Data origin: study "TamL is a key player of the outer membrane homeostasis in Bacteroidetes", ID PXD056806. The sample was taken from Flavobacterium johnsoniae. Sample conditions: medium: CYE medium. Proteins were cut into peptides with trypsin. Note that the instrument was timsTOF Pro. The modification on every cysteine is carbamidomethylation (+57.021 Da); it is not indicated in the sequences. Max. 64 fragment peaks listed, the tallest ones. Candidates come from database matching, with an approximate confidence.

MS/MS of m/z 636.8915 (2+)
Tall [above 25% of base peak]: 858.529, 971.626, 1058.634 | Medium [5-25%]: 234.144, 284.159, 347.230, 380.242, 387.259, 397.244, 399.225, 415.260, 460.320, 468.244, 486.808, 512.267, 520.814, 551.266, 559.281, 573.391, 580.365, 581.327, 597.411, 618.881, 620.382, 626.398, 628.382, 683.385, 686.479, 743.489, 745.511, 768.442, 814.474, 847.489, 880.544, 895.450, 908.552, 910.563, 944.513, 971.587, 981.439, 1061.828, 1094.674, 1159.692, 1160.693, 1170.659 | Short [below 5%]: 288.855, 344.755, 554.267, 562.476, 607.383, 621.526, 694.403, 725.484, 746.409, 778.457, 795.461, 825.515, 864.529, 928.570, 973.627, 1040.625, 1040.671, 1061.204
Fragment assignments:
234.14: y2
284.16: b3-H2O
347.23: y3
387.26: a4
397.24: b4-H2O
399.23: internal LN[+0.9840]GL
415.26: b4
460.32: y4
512.27: b5-H2O
520.81: y10-H2O 2+
573.39: y5
628.38: precursor-NH3 2+
686.48: y6
725.48: y7-H2O
743.49: y7
795.46: b8-H2O
858.53: y8
908.55: b9-H2O
971.63: y9
1040.63: y10-H2O
1058.63: y10
1159.69: y11
Peptide: LTSLN[+0.9840]GLILLSK
How sure: high, 99%
Close rivals: none in contention
Mods: deamidation on N5 | Molecular formula: C58H105N13O18 | Calculated monoisotopic mass: 1271.7701 Da | Mass error: -1.3 ppm | Backbone bonds with an ion: 10 of 11 | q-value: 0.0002 | Protein: AAA ATPase (Fjoh_0999, A5FL82) | Protein's organism: Flavobacterium johnsoniae | Precursor neutral mass: 1271.768 Da | Residues whose order the peaks leave open: S11-K12